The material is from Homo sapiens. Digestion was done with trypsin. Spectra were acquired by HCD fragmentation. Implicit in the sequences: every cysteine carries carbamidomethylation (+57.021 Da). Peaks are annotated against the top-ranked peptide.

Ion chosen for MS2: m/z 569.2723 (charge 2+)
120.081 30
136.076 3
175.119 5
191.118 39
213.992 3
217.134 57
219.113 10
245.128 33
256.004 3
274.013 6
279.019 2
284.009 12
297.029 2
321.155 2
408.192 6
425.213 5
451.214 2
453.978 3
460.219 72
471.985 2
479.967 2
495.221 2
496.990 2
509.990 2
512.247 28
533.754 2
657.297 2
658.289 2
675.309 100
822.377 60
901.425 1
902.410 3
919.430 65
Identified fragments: y5 at 675.31 | y7++ at 460.22 | y7 at 919.43 | y6 at 822.38 | int FP-CO at 217.13 | a2 at 191.12 | int FP at 245.13 | imm. F at 120.08 | y4 at 512.25 | b2 at 219.11 | y3-NH3 at 408.19 | y1 at 175.12 | y3 at 425.21 | y7-NH3 at 902.41 | imm. Y at 136.08 | y4-NH3 at 495.22 | y5-H2O at 657.30 | y2-NH3 at 321.16 | y7-H2O++ at 451.21 | y8++ at 533.75 | y5-NH3 at 658.29 | y7-H2O at 901.43
First choice: AFPFYSSYR, 0.99
Modified residues: none; Theoretical neutral mass: 1136.5291 Da; Mass error: +0.8 ppm; Matched intensity: 93%; Measured neutral mass: 1136.530 Da; Stretches of unproven order: S7-Y8